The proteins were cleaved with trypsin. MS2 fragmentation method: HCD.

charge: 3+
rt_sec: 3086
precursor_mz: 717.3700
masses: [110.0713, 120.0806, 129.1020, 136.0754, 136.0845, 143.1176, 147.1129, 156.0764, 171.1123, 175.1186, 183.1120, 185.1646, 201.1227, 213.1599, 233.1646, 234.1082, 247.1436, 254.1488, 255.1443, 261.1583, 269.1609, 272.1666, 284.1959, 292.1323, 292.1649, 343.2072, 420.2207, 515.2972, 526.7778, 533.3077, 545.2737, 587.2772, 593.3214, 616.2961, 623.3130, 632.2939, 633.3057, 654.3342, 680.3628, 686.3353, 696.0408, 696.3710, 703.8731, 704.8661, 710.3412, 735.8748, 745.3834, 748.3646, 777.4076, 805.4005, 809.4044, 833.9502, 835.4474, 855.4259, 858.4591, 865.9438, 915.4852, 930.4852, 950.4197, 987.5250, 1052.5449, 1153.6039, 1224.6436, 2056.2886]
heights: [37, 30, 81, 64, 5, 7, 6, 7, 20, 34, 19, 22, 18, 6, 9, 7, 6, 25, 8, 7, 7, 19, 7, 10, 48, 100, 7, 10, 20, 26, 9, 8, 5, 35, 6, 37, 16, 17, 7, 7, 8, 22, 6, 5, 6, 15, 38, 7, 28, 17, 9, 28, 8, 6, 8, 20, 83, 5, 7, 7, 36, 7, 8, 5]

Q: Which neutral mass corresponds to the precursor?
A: The m/z less the proton mass (1.00728), all multiplied by 3, is 2149.088 Da.

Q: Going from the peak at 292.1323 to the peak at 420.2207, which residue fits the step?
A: The step is 128.0884; lysine (K) has residue mass 128.0950 and matches it.

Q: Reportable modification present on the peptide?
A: Yes, this peptide has oxidation on M8.

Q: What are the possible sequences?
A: GAYKIFVM[+15.9949]ATHGLLSSDAPR
Posterior probability: 99%

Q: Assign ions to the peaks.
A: 175.1186 [y1] | 272.1666 [y2] | 343.2072 [y3] | 545.2737 [y5] | 632.2939 [y6] | 745.3834 [y7] | 858.4591 [y8] | 915.4852 [y9] | 1052.5449 [y10] | 526.7778 [y10++] | 1153.6039 [y11] | 1224.6436 [y12] | 686.3353 [y13++] | 735.8748 [y14++] | 809.4044 [y15++] | 865.9438 [y16++] | 292.1323 [b3] | 420.2207 [b4] | 533.3077 [b5] | 255.1443 [y2-NH3] | 654.3342 [y13-CH4SO++] | 703.8731 [y14-CH4SO++] | 777.4076 [y15-CH4SO++] | 833.9502 [y16-CH4SO++] | 515.2972 [b5-H2O] | 696.0408 [precursor-CH4SO+++] | 143.1176 [int GL-CO] | 171.1123 [int GL] | 183.1120 [int LS-H2O] | 201.1227 [int LS] | 233.1646 [int IF-CO] | 247.1436 [int FV] | 261.1583 [int IF] | 284.1959 [int GLL] | 292.1649 [int YK] | 110.0713 [H immonium] | 120.0806 [F immonium] | 136.0754 [Y immonium]

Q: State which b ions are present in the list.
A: b3, b4 and b5.